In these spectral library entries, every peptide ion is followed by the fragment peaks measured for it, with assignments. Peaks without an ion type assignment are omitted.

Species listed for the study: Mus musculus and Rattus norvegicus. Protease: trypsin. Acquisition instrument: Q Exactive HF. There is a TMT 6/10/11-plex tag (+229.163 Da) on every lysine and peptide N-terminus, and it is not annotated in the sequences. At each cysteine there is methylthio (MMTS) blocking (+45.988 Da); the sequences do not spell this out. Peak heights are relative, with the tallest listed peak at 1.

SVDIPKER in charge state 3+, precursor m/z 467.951
(112.086, 0.026)[imm(R-NH3)]  (158.091, 0.038)[y1-NH3]  (175.118, 0.341)[y1]
(230.169, 0.520)[tag ion]  (289.205, 0.028)[a1]  (317.200, 0.175)[b1]
(371.224, 0.077)[y4-NH3^2]  (388.274, 0.036)[a2]  (416.269, 0.075)[b2]
(436.279, 0.998)[y5^2]  (531.294, 1.000)[b3]  (549.845, 0.032)[b6^2]
(614.367, 0.097)[b7^2]  (644.378, 0.044)[b4]
Certainty: very strong

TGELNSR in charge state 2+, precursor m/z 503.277
(112.086, 0.132)[imm(R-NH3)]  (158.091, 0.334)[y1-NH3]  (159.075, 0.123)[internal GE-CO]
(175.118, 0.765)[y1]  (187.071, 0.123)[internal GE]  (228.132, 0.110)[internal LN]
(230.169, 0.828)[tag ion]  (245.123, 0.116)[y2-NH3]  (262.149, 0.091)[y2]
(303.220, 0.113)[a1]  (331.215, 0.246)[b1]  (359.165, 0.109)[y3-NH3]
(388.237, 0.240)[b2]  (494.272, 0.327)[parent-H2O^2]  (517.279, 1.000)[b3]
(630.363, 0.304)[b4]  (675.338, 0.235)[y6]  (744.404, 0.268)[b5]
(831.433, 0.106)[b6]
Certainty: very strong